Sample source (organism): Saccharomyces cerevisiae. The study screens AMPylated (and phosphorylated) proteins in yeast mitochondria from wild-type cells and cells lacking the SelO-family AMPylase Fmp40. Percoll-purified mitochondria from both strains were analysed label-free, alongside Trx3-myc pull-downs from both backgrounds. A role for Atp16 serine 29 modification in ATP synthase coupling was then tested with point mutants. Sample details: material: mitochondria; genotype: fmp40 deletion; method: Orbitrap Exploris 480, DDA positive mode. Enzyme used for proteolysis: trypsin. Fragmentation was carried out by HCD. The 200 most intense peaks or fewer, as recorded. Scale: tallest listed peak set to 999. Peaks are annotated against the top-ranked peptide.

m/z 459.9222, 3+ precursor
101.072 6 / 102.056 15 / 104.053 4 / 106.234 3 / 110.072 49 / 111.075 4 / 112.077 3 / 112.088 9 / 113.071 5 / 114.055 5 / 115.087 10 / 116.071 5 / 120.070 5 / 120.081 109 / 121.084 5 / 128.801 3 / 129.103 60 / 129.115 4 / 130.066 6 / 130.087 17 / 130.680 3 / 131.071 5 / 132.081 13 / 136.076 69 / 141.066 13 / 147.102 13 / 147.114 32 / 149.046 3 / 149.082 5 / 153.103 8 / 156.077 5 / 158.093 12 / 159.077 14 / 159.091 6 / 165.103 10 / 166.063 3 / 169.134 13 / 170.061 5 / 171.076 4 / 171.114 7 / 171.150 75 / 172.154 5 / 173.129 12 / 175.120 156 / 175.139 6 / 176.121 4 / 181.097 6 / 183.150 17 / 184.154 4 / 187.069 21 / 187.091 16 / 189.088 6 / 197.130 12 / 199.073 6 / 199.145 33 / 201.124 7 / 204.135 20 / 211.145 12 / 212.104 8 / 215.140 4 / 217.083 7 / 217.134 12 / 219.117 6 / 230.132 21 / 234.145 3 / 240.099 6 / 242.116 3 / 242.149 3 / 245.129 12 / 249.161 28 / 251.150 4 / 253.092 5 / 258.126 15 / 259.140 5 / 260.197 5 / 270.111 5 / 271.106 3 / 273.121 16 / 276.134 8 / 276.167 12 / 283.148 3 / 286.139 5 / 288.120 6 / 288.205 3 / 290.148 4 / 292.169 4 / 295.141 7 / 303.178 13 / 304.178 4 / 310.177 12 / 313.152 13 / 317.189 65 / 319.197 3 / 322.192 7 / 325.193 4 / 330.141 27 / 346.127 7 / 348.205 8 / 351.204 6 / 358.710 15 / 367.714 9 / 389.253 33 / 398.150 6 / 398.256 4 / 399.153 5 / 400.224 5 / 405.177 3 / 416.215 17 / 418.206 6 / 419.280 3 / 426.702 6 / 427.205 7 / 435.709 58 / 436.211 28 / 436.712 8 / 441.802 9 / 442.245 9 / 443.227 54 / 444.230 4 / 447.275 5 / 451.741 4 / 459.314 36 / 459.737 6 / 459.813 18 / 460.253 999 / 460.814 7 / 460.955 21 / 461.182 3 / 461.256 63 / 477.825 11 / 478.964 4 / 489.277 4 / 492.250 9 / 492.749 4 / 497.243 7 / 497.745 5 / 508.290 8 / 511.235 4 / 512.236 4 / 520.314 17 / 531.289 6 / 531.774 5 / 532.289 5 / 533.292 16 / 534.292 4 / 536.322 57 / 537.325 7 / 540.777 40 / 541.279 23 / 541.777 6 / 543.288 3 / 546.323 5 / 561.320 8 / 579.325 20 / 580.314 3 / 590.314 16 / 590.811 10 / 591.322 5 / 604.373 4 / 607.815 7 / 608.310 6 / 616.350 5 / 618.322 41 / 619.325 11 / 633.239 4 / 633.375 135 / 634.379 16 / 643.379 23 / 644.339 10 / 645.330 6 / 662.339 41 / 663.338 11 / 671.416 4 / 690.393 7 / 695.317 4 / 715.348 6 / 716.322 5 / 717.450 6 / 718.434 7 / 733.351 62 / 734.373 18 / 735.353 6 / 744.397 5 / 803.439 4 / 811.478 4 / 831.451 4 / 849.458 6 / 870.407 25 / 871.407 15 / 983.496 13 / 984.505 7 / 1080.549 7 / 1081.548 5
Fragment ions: y1 +R at 175.12, y3 +NE at 418.21, y4 +I at 531.29, y5 +S at 618.32, y6 +N(+0.98) at 733.35, y7 +H at 870.41, y7^2+ at 435.71, y8 +L at 983.50, y8^2+ at 492.25, y9 +P at 1080.55, y9^2+ at 540.78, y10^2+ +V at 590.31, b2 +VV at 199.15, y1-NH3 at 158.09, y6-NH3 at 716.32, y7-H2O^2+ at 426.70, y9-H2O^2+ at 531.77, a2 at 171.15, int PLH at 348.21, int VPLH at 447.28, Imm-E at 102.06, Imm-H at 110.07, Imm-R-NH3 at 112.09, Imm-R at 129.12, Imm-H iso1 at 111.08, a2 iso1 at 172.15, y1 iso1 at 176.12, y7^2+ iso1 at 436.21, y7^2+ iso2 at 436.71, y8^2+ iso1 at 492.75, y9^2+ iso1 at 541.28, y9^2+ iso2 at 541.78, y10^2+ iso1 at 590.81, y5 iso1 at 619.33, y7 iso1 at 871.41, y8 iso1 at 984.51, y9 iso1 at 1081.55
Ranking:
1) VVVPLHN(+0.98)SINER, confident, 99%
PTMs: deamidation on N7
Theoretical neutral mass: 1376.7412 Da
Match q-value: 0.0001
Species: Saccharomyces cerevisiae
Precursor neutral mass: 1376.745 Da
Stretches of unproven order: N10-E11